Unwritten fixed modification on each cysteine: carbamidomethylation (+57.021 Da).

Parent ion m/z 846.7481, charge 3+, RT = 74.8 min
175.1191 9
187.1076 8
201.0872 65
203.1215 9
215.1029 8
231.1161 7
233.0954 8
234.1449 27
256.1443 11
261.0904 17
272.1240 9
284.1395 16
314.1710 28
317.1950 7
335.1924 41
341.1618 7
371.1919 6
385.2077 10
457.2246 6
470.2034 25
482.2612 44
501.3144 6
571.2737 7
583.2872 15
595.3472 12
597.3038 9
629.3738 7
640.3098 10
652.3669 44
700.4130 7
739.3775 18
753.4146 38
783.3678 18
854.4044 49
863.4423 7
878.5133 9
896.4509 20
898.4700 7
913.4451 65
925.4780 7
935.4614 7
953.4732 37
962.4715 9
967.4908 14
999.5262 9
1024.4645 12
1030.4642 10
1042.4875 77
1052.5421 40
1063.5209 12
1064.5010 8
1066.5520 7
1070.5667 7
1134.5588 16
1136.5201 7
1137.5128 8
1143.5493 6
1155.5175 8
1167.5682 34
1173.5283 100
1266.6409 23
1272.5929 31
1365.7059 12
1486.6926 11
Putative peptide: AELPWGELGVDVVMECTGLFTSK, secure, 99%
Calculated monoisotopic mass: 2537.2182 Da
Matched intensity: 80%
Cleavages seen: 19 of 22
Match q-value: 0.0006
Neutral mass: 2537.222 Da
Order taken from the database: A1-E2, G6-E7, S22-K23
Peak annotations:
y(2): 234.1449
y(3): 335.1924
y(4): 482.2612
y(5): 595.3472
y(6): 652.3669
y(7): 753.4146
y(8): 913.4451
y(8)^2: 457.2246
y(9): 1042.4875
y(10): 1173.5283
y(11): 1272.5929
y(13): 1486.6926
y(19)^2: 1064.5010
b(2): 201.0872
b(3): 314.1710
b(5): 597.3038
b(7): 783.3678
b(8): 896.4509
b(9): 953.4732
b(10): 1052.5421
b(11): 1167.5682
b(12): 1266.6409
b(13): 1365.7059
y(10)-H2O: 1155.5175
y(18)-H2O^2: 962.4715
b(9)-H2O: 935.4614
a(9): 925.4780
internal-VD-CO: 187.1076
internal-VM-CO: 203.1215
internal-VD: 215.1029
internal-VM: 231.1161
internal-ME-CO: 233.0954
internal-PW-CO: 256.1443
internal-ME: 261.0904
internal-GVD: 272.1240
internal-PW: 284.1395
internal-PWG: 341.1618
internal-GVDV: 371.1919
internal-LGVD: 385.2077
internal-PWGE: 470.2034
internal-PWGEL: 583.2872
internal-PWGELG: 640.3098

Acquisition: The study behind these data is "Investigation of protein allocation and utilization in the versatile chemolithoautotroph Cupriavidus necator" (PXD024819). organism=Cupriavidus necator H16. Conditions of this sample: strain: H16 (DSM 428); genome: GCA_000009285.2; material: whole cells; setting: chemostat steady state; medium: minimal medium, ammonium limitation (fructose carbon source); dilution rate: 0.25 per hour. The digestion used trypsin. Recorded with HCD fragmentation (instrument: Q Exactive HF).